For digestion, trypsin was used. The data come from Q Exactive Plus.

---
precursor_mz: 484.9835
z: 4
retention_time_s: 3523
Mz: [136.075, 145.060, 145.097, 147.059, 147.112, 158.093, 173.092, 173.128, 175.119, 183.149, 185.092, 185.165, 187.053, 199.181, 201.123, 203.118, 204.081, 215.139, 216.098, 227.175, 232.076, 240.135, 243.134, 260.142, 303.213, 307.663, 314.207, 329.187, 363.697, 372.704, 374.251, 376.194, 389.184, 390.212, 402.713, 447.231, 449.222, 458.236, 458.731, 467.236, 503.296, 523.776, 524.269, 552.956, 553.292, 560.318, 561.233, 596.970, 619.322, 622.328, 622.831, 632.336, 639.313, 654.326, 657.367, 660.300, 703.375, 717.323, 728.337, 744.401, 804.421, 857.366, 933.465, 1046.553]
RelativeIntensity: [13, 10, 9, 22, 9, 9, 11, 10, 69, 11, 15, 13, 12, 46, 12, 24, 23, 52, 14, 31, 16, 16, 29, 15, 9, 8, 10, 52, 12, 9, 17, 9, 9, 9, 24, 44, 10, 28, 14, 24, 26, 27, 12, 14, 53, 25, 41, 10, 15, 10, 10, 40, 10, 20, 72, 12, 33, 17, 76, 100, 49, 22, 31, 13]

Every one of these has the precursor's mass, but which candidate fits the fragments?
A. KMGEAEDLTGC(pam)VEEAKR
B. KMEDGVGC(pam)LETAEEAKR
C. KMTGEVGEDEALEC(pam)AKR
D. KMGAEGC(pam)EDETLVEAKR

B, namely KMEDGVGC(pam)LETAEEAKR. Matched b and y ion counts: 6 for A, 18 for B, 4 for C and 5 for D.

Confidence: good, 90%
Peak assignments: y_1-NH3 158.093 | y_1 175.119 | b_2 260.142 | y_2 303.213 | y_5-H2O^2 307.663 | y_3 374.251 | b_3 389.184 | y_7^2 402.713 | y_8-H2O^2 458.236 | y_8^2 467.236 | y_4 503.296 | y_9^2 523.776 | b_5 561.233 | y_5 632.336 | y_11^2 639.313 | b_6 660.300 | y_6 703.375 | b_7 717.323 | y_7 804.421 | y_8 933.465 | y_9 1046.553